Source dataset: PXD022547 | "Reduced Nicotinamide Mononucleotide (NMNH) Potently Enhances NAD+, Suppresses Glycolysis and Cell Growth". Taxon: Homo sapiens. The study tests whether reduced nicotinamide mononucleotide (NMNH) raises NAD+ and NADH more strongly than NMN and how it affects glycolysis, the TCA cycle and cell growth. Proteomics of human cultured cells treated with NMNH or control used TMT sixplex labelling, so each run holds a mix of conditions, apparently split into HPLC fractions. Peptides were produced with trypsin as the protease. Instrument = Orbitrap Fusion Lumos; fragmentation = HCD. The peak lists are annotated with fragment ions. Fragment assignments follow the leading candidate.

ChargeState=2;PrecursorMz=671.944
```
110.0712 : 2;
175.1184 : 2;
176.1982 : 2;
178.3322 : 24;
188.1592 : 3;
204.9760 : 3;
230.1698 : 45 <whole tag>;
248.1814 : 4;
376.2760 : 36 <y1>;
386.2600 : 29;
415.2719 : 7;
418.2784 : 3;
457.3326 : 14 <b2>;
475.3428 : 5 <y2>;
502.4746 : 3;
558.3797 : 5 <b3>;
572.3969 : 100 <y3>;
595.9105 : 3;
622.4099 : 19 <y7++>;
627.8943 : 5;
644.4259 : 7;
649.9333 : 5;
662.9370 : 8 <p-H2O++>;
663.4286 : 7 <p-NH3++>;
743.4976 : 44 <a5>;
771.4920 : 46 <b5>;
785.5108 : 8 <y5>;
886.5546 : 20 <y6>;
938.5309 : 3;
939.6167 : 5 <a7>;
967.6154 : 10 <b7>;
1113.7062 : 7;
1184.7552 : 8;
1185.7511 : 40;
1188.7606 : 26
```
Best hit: VK(+229.16)TNVPVK(+229.16) - high, 99%
PTMs: a TMT 6/10/11-plex tag on K2 and a TMT 6/10/11-plex tag on K8; Calculated mass: 1341.8750 Da; Intensity explained: 66%; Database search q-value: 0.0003; Source protein: RNA-binding protein Raly (RALY, Q9UKM9); Position in protein: 158-165; Organism: Homo sapiens; Precursor neutral mass: 1341.873 Da; Order taken from the database: N4-V5